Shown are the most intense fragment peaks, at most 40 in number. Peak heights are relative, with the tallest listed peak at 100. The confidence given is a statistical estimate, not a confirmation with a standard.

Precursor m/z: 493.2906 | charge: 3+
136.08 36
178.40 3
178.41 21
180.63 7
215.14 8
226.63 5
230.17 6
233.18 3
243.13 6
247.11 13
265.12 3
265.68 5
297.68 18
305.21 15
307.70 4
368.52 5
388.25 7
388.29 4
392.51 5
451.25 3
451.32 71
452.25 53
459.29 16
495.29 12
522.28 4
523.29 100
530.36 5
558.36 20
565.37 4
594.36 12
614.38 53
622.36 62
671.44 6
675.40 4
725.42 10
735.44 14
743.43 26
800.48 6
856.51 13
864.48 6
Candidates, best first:
1. [+304.2071]-M[+15.9949]AVIEYK[+304.2071] (confident, 99%)
Chemical formula: C55[13C]14H114N10[15N]4O18S; Theoretical neutral mass: 1476.8507 Da; Precursor error: -0.5 ppm; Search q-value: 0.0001; Source protein: Large ribosomal subunit protein bL17m (MRPL17, Q9NRX2); Organism: Homo sapiens; Residues the ladder does not order: none
Explained peaks: imm. Y 136.08; int. IE-CO 215.14; int. IE 243.13; intact tag 305.21; y2^2 307.70; y1 451.32; b1 452.25; b2-CH4SO 459.29; a2 495.29; b2 523.29; b3-CH4SO 558.36; a3 594.36; y2 614.38; b3 622.36; b4-CH4SO 671.44; y3-H2O 725.42; b4 735.44; y3 743.43; b5-CH4SO 800.48; y4 856.51; b5 864.48

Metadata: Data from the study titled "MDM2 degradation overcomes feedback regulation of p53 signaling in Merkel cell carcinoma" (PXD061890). The biological material was derived from Homo sapiens. Digestion: trypsin. Instrument = Orbitrap Fusion Lumos; fragmentation = HCD.